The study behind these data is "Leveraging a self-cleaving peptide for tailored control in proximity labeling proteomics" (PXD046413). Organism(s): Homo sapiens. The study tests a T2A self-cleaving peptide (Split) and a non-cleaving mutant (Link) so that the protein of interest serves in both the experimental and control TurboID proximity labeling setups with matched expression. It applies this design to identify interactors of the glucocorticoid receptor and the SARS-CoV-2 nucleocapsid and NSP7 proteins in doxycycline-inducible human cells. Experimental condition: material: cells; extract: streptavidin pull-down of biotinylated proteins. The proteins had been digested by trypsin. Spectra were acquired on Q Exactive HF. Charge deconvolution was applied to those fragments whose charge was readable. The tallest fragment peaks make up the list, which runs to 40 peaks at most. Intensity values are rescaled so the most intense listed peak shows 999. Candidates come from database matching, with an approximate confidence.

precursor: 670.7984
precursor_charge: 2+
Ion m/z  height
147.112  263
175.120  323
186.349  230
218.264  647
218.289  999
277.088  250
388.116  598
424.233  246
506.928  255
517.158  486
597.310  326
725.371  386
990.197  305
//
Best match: [Gln->pyro-Glu]-QEM[Oxidation]EVQNQHAK - 99%
Mods: cyclisation to pyroglutamate on the N-terminus and oxidation on M3 | Molecular formula: C54H85N17O21S | Calculated monoisotopic mass: 1339.5827 Da | Error: -0.3 ppm | Matched intensity: 39% | Bond coverage: 5 of 10 | Source protein: Nibrin (NBN, O60934) | Protein positions: 725-735 | Organism: Homo sapiens | Measured neutral mass: 1339.582 Da
Peak identities: y1 (147.112) | b3 (388.116) | b4 (517.158) | y5 (597.310) | y6 (725.371)